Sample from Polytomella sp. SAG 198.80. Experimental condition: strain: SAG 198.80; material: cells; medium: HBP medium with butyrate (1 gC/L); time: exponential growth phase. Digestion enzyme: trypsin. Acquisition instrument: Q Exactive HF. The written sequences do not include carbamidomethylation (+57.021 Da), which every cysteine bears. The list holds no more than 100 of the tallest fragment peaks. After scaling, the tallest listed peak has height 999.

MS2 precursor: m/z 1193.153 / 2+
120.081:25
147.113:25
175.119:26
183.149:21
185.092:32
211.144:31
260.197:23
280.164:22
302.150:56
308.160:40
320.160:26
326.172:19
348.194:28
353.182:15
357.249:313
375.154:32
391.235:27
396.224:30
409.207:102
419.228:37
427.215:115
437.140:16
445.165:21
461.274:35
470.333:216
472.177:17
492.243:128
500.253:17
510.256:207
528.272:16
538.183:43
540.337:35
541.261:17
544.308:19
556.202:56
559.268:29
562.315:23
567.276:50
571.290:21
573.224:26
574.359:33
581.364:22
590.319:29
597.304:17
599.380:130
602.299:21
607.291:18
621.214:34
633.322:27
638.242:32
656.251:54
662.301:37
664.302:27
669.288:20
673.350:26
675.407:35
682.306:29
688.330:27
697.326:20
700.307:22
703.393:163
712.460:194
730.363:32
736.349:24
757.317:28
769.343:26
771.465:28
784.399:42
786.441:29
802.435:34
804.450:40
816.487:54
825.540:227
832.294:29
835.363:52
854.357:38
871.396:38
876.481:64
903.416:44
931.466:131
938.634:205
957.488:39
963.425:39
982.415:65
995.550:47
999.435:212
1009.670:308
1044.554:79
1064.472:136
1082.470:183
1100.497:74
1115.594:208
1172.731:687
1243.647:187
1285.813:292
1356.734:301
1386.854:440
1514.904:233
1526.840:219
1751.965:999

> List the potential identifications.
(pyro)-QTLTTGDGNQTIYALLLELPLK (prob. 0.99)

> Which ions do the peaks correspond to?
y1	147.113
internal LP-28	183.149
a2	185.092
internal LP	211.144
y2	260.197
b3-18	308.160
b3	326.172
internal IYA	348.194
y3	357.249
internal TTGD	375.154
b4-18	409.207
b4	427.215
internal IYAL	461.274
y4	470.333
b5-18	510.256
b5	528.272
b6-18	567.276
y5-18	581.364
y5	599.380
b7-18	682.306
b7	700.307
y6	712.460
y7	825.540
b9-17	854.357
b9	871.396
y8	938.634
b10-17	982.415
b10	999.435
y9	1009.670
b11-18	1082.470
b11	1100.497
y10	1172.731
y11	1285.813
y12	1386.854
y13	1514.904

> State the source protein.
Alpha-glucan water dikinase-like N-terminal Ig-like domain-containing protein (PPAR00522_LOCUS14156, A0A7S0V7M8, Polytomella parva), residues 231 to 252.

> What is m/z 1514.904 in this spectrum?
The peak at m/z 1514.904 is assigned to y13, which represents the last 13 residues (QTIYALLLELPLK), charge 1+.

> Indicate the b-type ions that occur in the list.
b3, b4, b5, b7, b9, b10 and b11.

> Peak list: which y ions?
y1, y2, y3, y4, y5, y6, y7, y8, y9, y10, y11, y12 and y13.